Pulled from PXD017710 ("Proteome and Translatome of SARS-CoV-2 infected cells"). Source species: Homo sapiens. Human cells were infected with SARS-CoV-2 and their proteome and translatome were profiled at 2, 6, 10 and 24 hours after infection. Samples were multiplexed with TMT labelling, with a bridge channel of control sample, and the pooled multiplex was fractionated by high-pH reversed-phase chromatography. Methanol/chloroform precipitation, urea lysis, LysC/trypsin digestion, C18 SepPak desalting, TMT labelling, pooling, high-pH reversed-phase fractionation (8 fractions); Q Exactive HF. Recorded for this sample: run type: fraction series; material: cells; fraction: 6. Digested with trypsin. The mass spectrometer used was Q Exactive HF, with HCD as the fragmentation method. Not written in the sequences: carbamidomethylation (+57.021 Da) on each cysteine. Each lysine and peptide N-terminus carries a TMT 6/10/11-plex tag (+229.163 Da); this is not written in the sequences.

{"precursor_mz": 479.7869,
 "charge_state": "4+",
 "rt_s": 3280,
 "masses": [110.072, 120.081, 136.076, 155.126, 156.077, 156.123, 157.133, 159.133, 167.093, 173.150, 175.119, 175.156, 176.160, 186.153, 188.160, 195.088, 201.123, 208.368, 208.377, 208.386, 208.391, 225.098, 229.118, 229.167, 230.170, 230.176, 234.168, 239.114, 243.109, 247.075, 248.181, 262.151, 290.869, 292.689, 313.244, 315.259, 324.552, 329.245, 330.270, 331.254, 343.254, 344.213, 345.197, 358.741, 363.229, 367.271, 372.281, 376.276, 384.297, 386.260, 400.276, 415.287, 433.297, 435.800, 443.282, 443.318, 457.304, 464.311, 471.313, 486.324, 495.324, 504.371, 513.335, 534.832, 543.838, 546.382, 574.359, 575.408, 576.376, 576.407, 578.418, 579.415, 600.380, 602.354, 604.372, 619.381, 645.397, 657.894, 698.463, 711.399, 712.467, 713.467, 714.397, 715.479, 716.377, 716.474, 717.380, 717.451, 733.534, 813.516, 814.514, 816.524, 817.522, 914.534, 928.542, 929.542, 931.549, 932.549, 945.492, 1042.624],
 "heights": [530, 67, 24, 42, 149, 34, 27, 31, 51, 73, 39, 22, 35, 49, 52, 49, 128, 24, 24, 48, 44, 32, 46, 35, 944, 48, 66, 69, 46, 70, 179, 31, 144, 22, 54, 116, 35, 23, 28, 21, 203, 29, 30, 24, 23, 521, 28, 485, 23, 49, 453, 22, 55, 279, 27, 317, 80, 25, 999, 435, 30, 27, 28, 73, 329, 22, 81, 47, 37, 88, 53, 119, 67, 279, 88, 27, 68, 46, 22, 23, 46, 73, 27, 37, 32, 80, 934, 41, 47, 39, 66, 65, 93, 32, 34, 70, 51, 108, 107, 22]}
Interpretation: LGAMDIDTHKK (confidence 0.99)
PTMs: only the fixed ones
Formula: C76[13C]12H149N18[15N]3O23S
Theoretical neutral mass: 1915.1170 Da
Precursor mass error: +0.8 ppm
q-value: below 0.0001
Protein: WD repeat-containing protein 43 (WDR43, Q15061)
Location: 442-452
Observed mass: 1915.118 Da
Order taken from the database: none
Ion assignments: immonium H = 110.072, int. DI-CO = 201.123, int. DI = 229.118, intact tag = 230.170, int. TH = 239.114, int. MD = 247.075, y3+++ = 290.869, a1 = 315.259, y4+++ = 324.552, b1 = 343.254, y2++ = 367.271, a2 = 372.281, y1 = 376.276, b2 = 400.276, y3++ = 435.800, a3 = 443.318, b3 = 471.313, y4++ = 486.324, int. HK = 495.324, y5-H2O++ = 534.832, y5++ = 543.838, a4 = 574.359, y6++ = 600.380, b4 = 602.354, y7++ = 657.894, int. DTHK = 711.399, b5 = 717.380, y2 = 733.534, b7 = 945.492